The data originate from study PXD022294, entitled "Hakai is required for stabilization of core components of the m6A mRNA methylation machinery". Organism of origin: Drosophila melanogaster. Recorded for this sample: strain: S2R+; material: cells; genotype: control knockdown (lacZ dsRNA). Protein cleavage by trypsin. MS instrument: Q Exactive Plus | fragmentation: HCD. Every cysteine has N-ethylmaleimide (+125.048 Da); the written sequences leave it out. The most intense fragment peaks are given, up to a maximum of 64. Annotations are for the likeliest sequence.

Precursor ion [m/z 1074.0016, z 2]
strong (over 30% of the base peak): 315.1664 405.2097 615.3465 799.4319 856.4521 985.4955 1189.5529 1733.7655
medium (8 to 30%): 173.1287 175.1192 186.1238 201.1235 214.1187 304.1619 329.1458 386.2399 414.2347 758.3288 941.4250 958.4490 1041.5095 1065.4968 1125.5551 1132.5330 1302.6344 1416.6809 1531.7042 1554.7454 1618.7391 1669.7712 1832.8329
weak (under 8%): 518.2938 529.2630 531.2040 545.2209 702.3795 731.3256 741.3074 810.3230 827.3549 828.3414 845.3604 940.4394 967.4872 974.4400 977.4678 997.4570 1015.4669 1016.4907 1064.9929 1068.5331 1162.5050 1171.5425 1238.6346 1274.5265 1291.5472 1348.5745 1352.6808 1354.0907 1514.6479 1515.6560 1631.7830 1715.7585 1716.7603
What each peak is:
  1189.5529 y11
  615.3465 y5
  856.4521 y8
  315.1664 b3
  405.2097 y3
  1733.7655 y16
  799.4319 y7
  985.4955 y9
  173.1287 a2
  1618.7391 y15
  958.4490 b9
  1125.5551 y11-CH4SO
  175.1192 y1
  1302.6344 y12
  1416.6809 y13
  201.1235 b2
  186.1238 internal NV-CO
  329.1458 internal NVD
  414.2347 b4
  214.1187 internal NV
  1132.5330 y10
  304.1619 y2
  1531.7042 y14
  1669.7712 y16-CH4SO
  386.2399 a4
  1554.7454 y15-CH4SO
  1832.8329 y17
  941.4250 b9-NH3
  1065.4968 parent-NH3^2
  529.2630 b5
  1238.6346 y12-CH4SO
  845.3604 b8
  1171.5425 y11-H2O
  828.3414 b8-NH3
  1716.7603 y16-H2O 13C
  940.4394 b9-H2O
  1068.5331 y10-CH4SO
  1291.5472 b12
  1715.7585 y16-H2O
  1352.6808 y13-CH4SO
  1015.4669 b10
  1162.5050 b11
  967.4872 y9-H2O
  1064.9929 parent-H2O^2
  731.3256 b7
  1274.5265 b12-NH3
  702.3795 y6
  997.4570 b10-H2O
  827.3549 b8-H2O
  1515.6560 b15-H2O 13C
  518.2938 y4
  1348.5745 b13
  1514.6479 b15-H2O
Proposed peptide: SINVDSDNLGM[Oxidation]EGPSPLTER
Confidence: almost certain, 99%
PTMs: oxidation on M11 | Formula: C87H143N25O36S | Mass error: +1.8 ppm | Matched intensity: 94% | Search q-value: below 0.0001 | Order not fixed by the main ion series: S1-I2